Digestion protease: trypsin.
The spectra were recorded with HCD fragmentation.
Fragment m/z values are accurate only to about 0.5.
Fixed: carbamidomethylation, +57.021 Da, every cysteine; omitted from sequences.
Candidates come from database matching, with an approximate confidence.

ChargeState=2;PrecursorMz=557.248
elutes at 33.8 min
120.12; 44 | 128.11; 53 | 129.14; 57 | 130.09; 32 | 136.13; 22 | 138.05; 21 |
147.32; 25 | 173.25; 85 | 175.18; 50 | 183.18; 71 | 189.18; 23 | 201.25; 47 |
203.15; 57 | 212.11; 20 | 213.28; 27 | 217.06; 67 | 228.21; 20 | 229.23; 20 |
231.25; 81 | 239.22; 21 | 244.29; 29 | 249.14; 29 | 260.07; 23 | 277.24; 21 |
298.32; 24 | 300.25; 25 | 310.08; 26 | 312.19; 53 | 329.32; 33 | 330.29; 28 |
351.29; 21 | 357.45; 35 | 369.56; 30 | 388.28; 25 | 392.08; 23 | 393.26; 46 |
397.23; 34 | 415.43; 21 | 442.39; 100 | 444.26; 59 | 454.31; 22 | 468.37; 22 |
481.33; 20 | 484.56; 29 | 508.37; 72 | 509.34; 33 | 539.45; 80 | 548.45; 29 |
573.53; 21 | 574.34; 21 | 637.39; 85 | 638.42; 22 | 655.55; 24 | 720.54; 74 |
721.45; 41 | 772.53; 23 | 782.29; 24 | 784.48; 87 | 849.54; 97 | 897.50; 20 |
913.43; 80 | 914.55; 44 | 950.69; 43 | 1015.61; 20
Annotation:
175.18: y1
393.26: y3
508.37: y4
637.39: y5
784.48: y6
913.43: y7
201.25: b2
330.29: b3
183.18: b2-H2O
312.19: b3-H2O
173.25: a2
548.45: prec-H2O 2+
120.12: immonium F
509.34: y4 iso1
638.42: y5 iso1
914.55: y7 iso1
Assignment: VTEFEDAM[Oxidation]R, probability 99%
Modifications: oxidation on M8; Molecular formula: C46H72N12O18S; Neutral mass: 1112.481 Da